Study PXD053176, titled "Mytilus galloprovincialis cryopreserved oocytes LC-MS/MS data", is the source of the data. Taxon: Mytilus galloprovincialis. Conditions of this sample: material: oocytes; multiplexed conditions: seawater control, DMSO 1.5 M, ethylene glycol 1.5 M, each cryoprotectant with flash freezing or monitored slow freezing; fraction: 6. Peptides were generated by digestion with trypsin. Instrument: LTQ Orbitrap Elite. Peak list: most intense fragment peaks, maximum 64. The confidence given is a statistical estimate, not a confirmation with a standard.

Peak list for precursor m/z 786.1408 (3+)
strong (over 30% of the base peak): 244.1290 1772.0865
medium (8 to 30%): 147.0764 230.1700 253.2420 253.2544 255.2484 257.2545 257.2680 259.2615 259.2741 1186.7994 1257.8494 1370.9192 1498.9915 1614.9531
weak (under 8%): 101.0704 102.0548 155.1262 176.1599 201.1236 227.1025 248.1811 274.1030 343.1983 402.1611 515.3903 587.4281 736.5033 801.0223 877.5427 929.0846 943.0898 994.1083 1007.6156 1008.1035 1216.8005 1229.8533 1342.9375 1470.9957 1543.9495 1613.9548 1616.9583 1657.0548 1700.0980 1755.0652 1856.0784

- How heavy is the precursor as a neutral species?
  Computed: 2355.401 Da. Method: (m/z − 1.00728) × 3.

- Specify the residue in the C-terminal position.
  Glutamine, Q.

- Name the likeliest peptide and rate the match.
  [TMT6plex]-K[TMT6plex]K[TMT6plex]LEALQTGDLEVPQ, 99%

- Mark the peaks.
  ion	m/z
imm. Q	101.0704
imm. E	102.0548
y1	147.0764
y2-NH3	227.1025
intact tag	230.1700
y2	244.1290
int TGD	274.1030
y3	343.1983
int QTGD	402.1611
b1	587.4281
b10-H2O(2+)	877.5427
b11(2+)	943.0898
b12(2+)	1007.6156
a5	1229.8533
b5	1257.8494
a7	1470.9957
b7	1498.9915
b9	1657.0548
b10-NH3	1755.0652
b10	1772.0865

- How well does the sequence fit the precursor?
  Calc. m/z 786.1400, error +1.0 ppm.

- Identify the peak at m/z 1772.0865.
  That's b10 at m/z 1772.0865, in other words the first 10 residues (KKLEALQTGD), charge 1+.